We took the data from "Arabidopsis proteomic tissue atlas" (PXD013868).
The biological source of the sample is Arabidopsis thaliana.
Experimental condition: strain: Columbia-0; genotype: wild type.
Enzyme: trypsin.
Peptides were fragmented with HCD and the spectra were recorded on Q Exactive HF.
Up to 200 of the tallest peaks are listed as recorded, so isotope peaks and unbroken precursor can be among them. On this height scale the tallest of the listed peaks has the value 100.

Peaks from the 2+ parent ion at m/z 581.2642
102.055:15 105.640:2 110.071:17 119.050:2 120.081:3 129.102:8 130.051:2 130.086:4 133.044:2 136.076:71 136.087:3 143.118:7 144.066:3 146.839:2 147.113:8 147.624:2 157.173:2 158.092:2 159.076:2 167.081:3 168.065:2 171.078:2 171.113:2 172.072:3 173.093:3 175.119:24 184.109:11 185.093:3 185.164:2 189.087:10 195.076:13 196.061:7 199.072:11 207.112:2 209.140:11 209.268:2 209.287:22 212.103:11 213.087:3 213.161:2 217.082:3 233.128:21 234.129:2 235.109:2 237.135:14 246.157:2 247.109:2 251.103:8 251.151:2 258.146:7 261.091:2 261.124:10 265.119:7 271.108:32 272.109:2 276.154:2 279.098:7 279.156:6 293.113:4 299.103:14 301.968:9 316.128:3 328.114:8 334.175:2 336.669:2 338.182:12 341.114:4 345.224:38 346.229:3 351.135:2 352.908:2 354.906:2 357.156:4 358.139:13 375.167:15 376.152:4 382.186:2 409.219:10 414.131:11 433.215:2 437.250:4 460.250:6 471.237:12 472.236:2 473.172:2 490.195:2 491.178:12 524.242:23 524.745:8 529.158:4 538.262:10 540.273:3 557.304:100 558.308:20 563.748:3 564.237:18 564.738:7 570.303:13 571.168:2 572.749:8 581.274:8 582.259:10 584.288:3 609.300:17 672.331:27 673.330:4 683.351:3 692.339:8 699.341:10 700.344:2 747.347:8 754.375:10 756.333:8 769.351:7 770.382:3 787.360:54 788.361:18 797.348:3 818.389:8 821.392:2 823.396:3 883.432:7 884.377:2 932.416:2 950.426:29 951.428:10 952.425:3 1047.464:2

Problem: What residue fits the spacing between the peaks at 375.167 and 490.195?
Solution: Observed difference: 115.028. Matching residue: aspartate (D). Residue mass: 115.027.

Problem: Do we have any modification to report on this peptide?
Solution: The answer is no.

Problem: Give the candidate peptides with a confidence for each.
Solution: NPYDDPDGLR
Posterior probability: 99%

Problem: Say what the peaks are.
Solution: 175.119 y1, 345.224 y3, 460.250 y4, 557.304 y5, 279.156 y5++, 672.331 y6, 336.669 y6++, 787.360 y7, 950.426 y8, 1047.464 y9, 524.242 y9++, 212.103 b2, 375.167 b3, 490.195 b4, 158.092 y1-NH3, 540.273 y5-NH3, 769.351 y7-H2O, 932.416 y8-H2O, 195.076 b2-NH3, 357.156 b3-H2O, 358.139 b3-NH3, 473.172 b4-NH3, 184.109 a2, 572.749 precursor-NH3++, 143.118 int(GL-CO), 171.113 int(GL), 185.093 int(DP-CO), 213.087 int(DP), 233.128 int(PY-CO), 251.103 int(YD-CO), 261.124 int(PY), 279.098 int(YD), 328.114 int(DDP), 376.152 int(PYD), 491.178 int(PYDD), 136.076 imm Y, 234.129 int(PY-CO) 13C, 346.229 y3 13C, 524.745 y9++ 13C, 558.308 y5 13C, 673.330 y6 13C, 788.361 y7 13C, 951.428 y8 13C, 952.425 y8 13C2

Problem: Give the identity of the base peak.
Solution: What appears at m/z 557.304 is y5, namely the last 5 residues (PDGLR), charge 1+.

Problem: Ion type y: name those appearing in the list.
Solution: y1, y3, y4, y5, y6, y7, y8 and y9.